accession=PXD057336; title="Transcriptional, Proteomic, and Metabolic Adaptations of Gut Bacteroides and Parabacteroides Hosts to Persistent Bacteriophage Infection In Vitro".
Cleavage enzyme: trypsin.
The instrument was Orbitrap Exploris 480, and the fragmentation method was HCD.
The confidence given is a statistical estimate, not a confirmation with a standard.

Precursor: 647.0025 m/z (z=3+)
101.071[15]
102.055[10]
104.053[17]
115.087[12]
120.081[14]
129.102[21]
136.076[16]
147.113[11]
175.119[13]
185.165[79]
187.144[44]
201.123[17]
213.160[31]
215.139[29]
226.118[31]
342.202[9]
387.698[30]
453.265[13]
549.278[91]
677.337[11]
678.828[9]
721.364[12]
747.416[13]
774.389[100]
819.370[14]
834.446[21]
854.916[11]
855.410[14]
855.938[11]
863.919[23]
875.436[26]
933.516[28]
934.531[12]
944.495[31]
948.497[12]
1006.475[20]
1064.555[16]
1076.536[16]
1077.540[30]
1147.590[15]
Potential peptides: {"VIEIQHNVMTPQPYNR": "confident"}
Modified residues: none | Formula: C85H135N25O25S | Precursor error: +3.9 ppm | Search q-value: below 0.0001 | Measured neutral mass: 1937.986 Da
Peak annotations: 101.07 imm(Q), 102.06 imm(E), 104.05 imm(M), 136.08 imm(Y), 175.12 y1, 185.17 a2, 213.16 b2, 226.12 internal-PQ, 342.20 b3, 387.70 y6++, 549.28 y4, 677.34 y5, 678.83 y11++, 774.39 y6, 834.45 b7, 854.92 y14-H2O++, 855.41 y14-NH3++, 863.92 y14++, 875.44 y7, 933.52 b8, 1006.48 y8, 1064.56 b9, 1147.59 b10-H2O